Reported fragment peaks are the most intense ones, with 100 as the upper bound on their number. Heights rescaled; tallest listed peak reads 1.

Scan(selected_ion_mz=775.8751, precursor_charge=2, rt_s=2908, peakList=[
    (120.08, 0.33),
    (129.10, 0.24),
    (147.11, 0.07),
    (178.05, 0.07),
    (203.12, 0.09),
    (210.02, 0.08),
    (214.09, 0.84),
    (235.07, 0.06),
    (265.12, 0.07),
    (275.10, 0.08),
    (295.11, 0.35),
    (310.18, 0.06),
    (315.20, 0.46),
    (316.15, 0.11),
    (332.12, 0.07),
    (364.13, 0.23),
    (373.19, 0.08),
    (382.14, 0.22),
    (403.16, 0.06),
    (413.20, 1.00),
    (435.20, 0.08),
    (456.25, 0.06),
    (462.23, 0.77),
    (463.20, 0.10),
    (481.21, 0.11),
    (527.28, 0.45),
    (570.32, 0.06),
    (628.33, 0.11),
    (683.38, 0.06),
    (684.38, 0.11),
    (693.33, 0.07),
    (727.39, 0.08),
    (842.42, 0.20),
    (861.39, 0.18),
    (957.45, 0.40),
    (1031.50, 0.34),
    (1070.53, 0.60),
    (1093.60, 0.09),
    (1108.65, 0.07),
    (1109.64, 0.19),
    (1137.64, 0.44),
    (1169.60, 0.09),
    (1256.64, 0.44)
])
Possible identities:
  FM(ox)SVIDDVTPDPAK [99%]
Theoretical neutral mass: 1549.7334 Da
Error: +1.4 ppm
Explained intensity: 59%
From protein: Alpha-ketoglutarate decarboxylase (kgd, A0A9R0P5B5)
Protein positions: 1103-1116
Species: Amycolatopsis mediterranei
Marked peaks: [(120.08, "immonium F"), (129.10, "y1-H2O"), (147.11, "y1"), (235.07, "M(ox)S internal"), (295.11, "b2"), (315.20, "y3"), (316.15, "DVT internal"), (364.13, "b3-H2O"), (382.14, "b3"), (413.20, "y4-NH3"), (463.20, "b4-H2O"), (481.21, "b4"), (527.28, "y5"), (628.33, "y6"), (693.33, "y13-H2O 2+"), (727.39, "y7"), (842.42, "y8"), (957.45, "y9"), (1070.53, "y10"), (1169.60, "y11"), (1256.64, "y12")]

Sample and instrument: The specimen is from Amycolatopsis mediterranei S699. Recorded for this sample: material: cells. enzyme=trypsin. Instrument for these spectra: Q Exactive.